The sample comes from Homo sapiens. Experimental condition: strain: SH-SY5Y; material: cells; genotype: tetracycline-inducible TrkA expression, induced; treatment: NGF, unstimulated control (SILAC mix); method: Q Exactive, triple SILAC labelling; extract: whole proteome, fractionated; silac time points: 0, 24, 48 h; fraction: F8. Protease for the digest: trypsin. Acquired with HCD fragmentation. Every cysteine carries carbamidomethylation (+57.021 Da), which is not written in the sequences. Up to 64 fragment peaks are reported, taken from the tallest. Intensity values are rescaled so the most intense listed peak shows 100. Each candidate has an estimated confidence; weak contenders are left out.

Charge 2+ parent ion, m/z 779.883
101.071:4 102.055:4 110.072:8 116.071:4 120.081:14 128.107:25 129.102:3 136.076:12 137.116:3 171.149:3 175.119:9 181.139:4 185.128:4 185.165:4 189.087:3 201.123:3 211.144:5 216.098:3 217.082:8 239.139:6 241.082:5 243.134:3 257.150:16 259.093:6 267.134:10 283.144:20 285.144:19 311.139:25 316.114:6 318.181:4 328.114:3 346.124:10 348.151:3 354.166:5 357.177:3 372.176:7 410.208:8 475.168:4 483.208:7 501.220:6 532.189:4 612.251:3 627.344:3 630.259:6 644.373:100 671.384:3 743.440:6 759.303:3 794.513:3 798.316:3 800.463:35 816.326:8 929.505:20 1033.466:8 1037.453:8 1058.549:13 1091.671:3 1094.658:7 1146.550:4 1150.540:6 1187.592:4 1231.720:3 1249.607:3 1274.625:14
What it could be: {"[Acetyl]-LESEEEGVPSTAIR": "high"}
Modifications: acetylation on the N-terminus
Monoisotopic mass: 1557.7522 Da
Matched intensity: 67%
Backbone bonds with an ion: 8 of 13
From protein: Cyclin-dependent kinase 1 (CDK1, P06493)
Position in protein: 37-50
Species: Homo sapiens
Measured neutral mass: 1557.751 Da
Assigned peaks:
| m/z | ion |
|---|---|
| 102.055 | imm E |
| 128.107 | a1+ |
| 175.119 | y1+ |
| 185.128 | int AI |
| 189.087 | int ST |
| 217.082 | int ES |
| 241.082 | int EE-H2O |
| 257.150 | a2+ |
| 259.093 | int EE |
| 267.134 | b2-H2O+ |
| 285.144 | b2+ |
| 316.114 | int EEG |
| 328.114 | int ESE-H2O |
| 346.124 | int ESE |
| 354.166 | b3-H2O+ |
| 357.177 | int PSTA |
| 372.176 | b3+ |
| 475.168 | int ESEE |
| 483.208 | b4-H2O+ |
| 501.220 | b4+ |
| 612.251 | b5-H2O+ |
| 627.344 | y6-NH3+ |
| 630.259 | b5+ |
| 644.373 | y6+ |
| 743.440 | y7+ |
| 759.303 | b6+ |
| 798.316 | b7-H2O+ |
| 800.463 | y8+ |
| 816.326 | b7+ |
| 929.505 | y9+ |
| 1058.549 | y10+ |
| 1187.592 | y11+ |
| 1274.625 | y12+ |